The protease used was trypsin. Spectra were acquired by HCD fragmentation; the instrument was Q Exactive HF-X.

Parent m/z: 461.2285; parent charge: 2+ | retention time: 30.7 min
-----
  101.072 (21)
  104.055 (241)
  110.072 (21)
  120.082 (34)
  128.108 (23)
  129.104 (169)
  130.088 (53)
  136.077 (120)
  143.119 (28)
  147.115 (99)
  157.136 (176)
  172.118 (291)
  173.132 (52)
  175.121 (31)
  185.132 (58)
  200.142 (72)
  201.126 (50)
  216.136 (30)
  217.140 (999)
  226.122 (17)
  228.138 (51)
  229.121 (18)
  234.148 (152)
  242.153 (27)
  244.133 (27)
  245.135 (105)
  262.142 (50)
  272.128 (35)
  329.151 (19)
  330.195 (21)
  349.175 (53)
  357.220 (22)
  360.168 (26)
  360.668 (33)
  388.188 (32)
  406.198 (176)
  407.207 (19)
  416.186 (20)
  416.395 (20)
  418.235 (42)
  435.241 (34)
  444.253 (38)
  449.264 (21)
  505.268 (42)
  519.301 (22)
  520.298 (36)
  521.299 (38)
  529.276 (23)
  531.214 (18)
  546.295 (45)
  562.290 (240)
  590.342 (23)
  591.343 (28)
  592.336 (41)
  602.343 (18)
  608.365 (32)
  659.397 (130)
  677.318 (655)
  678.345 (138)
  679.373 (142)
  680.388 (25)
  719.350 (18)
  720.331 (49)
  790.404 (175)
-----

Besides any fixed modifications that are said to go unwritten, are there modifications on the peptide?
No modification to report.

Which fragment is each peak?
a2 217.140, y7 677.318, immonium M 104.055, y6 562.290, y4 406.198, y8 790.404, y1-H2O 129.104, b2 245.135, y1 147.115, y3 349.175, y1-NH3 130.088, y2 262.142, int(ID-CO) 201.126, y5 505.268, int(DGV) 272.128, y4-H2O 388.188, y2-H2O 244.133, int(DGVG) 329.151, int(ID) 229.121

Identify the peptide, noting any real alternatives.
MIDGVGSDK 99%

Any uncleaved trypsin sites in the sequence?
Zero missed sites.

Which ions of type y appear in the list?
y1, y2, y3, y4, y5, y6, y7 and y8.

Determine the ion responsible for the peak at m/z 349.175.
m/z 349.175 is labelled y3, which refers to the last 3 residues (SDK), charge 1+.